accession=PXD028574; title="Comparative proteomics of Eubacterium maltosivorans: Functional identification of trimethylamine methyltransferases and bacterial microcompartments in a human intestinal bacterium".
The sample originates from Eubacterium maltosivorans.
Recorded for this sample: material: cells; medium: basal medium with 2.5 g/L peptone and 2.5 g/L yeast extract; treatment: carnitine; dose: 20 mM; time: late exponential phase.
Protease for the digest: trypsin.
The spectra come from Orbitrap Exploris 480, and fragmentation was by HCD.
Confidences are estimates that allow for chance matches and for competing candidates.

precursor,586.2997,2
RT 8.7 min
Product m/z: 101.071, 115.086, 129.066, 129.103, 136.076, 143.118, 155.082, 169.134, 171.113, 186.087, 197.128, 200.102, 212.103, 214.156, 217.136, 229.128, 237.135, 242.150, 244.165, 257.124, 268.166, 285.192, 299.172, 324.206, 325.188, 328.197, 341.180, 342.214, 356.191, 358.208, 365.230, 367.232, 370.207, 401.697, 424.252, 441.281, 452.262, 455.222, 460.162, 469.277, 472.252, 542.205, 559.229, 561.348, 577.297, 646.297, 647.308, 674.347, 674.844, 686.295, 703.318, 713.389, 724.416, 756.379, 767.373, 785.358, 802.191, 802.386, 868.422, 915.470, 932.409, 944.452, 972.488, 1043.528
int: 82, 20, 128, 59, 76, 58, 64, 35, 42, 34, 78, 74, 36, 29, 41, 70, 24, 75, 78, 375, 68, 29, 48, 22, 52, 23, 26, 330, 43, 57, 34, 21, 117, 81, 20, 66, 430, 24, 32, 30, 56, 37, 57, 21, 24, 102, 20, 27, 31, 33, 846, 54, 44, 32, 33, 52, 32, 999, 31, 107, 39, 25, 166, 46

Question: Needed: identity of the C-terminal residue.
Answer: Lysine [K].

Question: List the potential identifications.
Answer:
  GAAGIVGC(+71.04)NNPK | 0.90

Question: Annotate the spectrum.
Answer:
* 244.165 = y2
* 358.208 = y3
* 472.252 = y4
* 646.297 = y5
* 703.318 = y6
* 802.386 = y7
* 401.697 = y7(2+)
* 915.470 = y8
* 972.488 = y9
* 1043.528 = y10
* 129.066 = b2
* 200.102 = b3
* 257.124 = b4
* 370.207 = b5
* 469.277 = b6
* 129.103 = y1-H2O
* 341.180 = y3-NH3
* 455.222 = y4-NH3
* 686.295 = y6-NH3
* 785.358 = y7-NH3
* 101.071 = a2
* 229.128 = a4
* 342.214 = a5
* 441.281 = a6
* 577.297 = p-H2O(2+)
* 143.118 = int. GI-CO
* 171.113 = int. GI
* 212.103 = int. NP
* 242.150 = int. AGI
* 460.162 = int. GC(+71.04)NN

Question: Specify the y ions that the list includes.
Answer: y2, y3, y4, y5, y6, y7, y8, y9 and y10.

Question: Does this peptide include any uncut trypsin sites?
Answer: No.

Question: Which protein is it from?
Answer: Carbon monoxide dehydrogenase (cooS, A0A4P9CC47), residues 445 to 456.